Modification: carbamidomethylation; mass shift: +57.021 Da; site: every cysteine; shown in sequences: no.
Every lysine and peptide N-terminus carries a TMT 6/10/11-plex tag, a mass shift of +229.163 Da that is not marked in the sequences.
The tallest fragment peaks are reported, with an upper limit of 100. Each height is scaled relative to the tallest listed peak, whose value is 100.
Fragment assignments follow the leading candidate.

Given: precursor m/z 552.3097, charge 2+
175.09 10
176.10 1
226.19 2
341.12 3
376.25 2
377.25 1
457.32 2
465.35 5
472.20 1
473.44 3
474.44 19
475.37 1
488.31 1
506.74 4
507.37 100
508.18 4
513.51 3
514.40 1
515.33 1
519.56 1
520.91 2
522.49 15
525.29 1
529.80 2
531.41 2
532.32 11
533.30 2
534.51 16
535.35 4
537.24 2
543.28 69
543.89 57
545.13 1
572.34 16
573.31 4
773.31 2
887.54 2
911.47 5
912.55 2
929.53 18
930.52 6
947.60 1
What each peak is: y1 +R (175.09) | y4 +SNR (532.32) | b2 +VQ (457.32) | b3 +D (572.34) | b6 +SNR (929.53) | b6(2+) (465.35) | b6-H2O (911.47) | p-H2O(2+) (543.28) | y4 iso1 (533.30) | b3 iso1 (573.31) | b6 iso1 (930.52)
ID: VQDSNRR (0.95)
Mods: only the fixed ones; Theoretical neutral mass: 1102.6046 Da; Error: +0.2 ppm; Explained intensity: 36%; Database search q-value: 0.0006; Protein match: Retinoic acid-induced protein 3 (GPRC5A, Q8NFJ5); Protein positions: 56-62; Protein's organism: Homo sapiens; Neutral mass: 1102.605 Da; Residues whose order the peaks leave open: V1-Q2, S4-R6

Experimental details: The sample under study is from Homo sapiens. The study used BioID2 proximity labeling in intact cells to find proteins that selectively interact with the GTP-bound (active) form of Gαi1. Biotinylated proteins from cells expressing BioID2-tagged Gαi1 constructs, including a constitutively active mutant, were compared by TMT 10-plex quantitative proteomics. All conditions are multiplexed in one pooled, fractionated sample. Protease used: trypsin. For these measurements the instrument was Orbitrap Fusion and fragmentation was done by CID. Fragment masses are of low resolution, good to about 0.5 m/z.